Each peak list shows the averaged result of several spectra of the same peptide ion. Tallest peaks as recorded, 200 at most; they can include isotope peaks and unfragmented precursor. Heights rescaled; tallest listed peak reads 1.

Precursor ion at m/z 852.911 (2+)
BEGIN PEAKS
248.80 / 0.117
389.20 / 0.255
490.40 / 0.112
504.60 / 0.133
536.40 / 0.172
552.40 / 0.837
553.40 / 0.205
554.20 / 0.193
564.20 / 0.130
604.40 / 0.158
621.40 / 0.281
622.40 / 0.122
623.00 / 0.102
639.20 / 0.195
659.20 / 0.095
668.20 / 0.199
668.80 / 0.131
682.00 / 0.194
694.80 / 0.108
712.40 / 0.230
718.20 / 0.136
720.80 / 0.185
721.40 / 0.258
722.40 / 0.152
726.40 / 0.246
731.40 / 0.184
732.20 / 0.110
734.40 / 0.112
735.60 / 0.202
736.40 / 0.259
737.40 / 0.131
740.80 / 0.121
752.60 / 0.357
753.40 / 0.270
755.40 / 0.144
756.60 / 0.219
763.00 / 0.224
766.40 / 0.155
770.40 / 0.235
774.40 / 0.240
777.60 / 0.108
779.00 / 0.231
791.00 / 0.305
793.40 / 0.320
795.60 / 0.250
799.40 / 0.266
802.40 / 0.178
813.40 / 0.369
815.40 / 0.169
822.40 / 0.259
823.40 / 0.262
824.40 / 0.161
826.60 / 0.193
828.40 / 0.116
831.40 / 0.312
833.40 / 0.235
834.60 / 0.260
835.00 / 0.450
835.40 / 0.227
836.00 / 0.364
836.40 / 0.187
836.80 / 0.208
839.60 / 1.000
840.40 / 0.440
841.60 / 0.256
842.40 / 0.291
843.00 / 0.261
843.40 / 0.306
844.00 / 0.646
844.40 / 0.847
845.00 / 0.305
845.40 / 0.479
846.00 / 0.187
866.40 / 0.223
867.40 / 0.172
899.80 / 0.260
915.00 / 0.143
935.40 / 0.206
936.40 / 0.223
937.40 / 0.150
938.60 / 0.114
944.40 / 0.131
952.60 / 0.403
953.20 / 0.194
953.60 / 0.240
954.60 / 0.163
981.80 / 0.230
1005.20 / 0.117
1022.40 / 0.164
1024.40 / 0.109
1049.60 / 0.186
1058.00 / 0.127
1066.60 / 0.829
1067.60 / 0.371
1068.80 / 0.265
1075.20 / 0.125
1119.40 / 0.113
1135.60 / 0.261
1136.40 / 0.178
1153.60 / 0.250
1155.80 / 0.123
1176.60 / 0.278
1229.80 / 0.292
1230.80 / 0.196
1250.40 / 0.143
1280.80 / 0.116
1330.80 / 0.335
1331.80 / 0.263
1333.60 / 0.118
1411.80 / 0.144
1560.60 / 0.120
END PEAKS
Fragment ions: 389.20 (y3+), 552.40 (y4+), 553.40 (y4+ M+1), 621.40 (b5-H2O+), 639.20 (b5+), 736.40 (b6-NH3+), 737.40 (b6-NH3+ M+1), 752.60 (y6+), 753.40 (b6+), 839.60 (y7+), 840.40 (y7+ M+1), 844.40 (parent-H2O++), 866.40 (b7+), 935.40 (b8-H2O+), 952.60 (y8+), 1066.60 (y9+), 1067.60 (y9+ M+1), 1135.60 (b10-H2O+), 1136.40 (b10-H2O+ M+1), 1153.60 (b10+), 1229.80 (y10+), 1230.80 (y10+ M+1), 1330.80 (y11+), 1331.80 (y11+ M+1), 1411.80 (b12-H2O+)
Proposed peptides:
* MDQTYNLSSIYLEK: near certain, 99%
PTMs: none; Elemental formula: C75H117N17O26S; Intensity explained: 34%; Backbone bonds with an ion: 8 of 13; Order taken from the database: M1-Q3, S9-I10, L12-K14

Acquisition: Sample species: Danio rerio. Fragmentation method: CID. Low-resolution MS/MS; allow 0.5 m/z on fragment masses.